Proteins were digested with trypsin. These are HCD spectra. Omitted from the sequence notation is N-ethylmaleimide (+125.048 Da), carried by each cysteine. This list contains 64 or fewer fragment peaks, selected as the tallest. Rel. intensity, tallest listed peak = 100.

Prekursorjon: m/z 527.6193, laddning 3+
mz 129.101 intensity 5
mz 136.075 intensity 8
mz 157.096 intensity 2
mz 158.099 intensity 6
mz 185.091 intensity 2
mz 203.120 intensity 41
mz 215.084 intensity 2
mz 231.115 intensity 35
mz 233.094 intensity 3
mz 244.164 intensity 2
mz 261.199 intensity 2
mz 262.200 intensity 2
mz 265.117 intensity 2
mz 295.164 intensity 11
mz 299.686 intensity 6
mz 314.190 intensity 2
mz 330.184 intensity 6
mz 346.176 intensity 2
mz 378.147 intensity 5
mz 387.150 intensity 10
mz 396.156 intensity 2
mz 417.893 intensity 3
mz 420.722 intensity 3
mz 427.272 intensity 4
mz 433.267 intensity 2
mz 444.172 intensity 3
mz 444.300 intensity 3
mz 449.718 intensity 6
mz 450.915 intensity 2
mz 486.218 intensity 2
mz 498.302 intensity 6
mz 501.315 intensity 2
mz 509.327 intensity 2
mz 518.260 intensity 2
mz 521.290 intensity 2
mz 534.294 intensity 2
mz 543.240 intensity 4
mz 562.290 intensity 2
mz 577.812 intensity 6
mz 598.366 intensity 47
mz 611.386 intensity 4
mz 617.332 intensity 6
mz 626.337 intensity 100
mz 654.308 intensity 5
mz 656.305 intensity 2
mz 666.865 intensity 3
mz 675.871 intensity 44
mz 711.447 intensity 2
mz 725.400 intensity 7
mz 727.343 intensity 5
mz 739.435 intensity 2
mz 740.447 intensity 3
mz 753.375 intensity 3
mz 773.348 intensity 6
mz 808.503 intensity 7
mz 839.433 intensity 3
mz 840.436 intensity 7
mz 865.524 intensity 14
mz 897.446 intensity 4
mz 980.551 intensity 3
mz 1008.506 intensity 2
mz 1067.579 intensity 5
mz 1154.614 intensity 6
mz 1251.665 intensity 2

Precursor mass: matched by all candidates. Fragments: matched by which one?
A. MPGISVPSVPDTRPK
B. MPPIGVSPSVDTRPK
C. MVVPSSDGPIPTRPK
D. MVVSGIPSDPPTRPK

C, i.e. MVVPSSDGPIPTRPK.

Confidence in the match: very high
Peak labels: y12 2+ (626.337), y5 (598.366), y13 2+ (675.871), a2 (203.120), b2 (231.115), y8 (865.524), int. PSSD (387.150), y14 2+ (725.400), y7 (808.503), y12-H2O 2+ (617.332), b8 (773.348), b3 (330.184), y11 2+ (577.812), y5 2+ (299.686), y11 (1154.614), y1-H2O (129.101), y10 (1067.579), y12 3+ (417.893), y13-H2O 2+ (666.865), y9 (980.551), int. PSSDG (444.172), y12 (1251.665), int. PS-CO (157.096), y2 (244.164), y8 2+ (433.267), int. PS (185.091), y6 (711.447), y10 2+ (534.294), y13 3+ (450.915), y4 (501.315)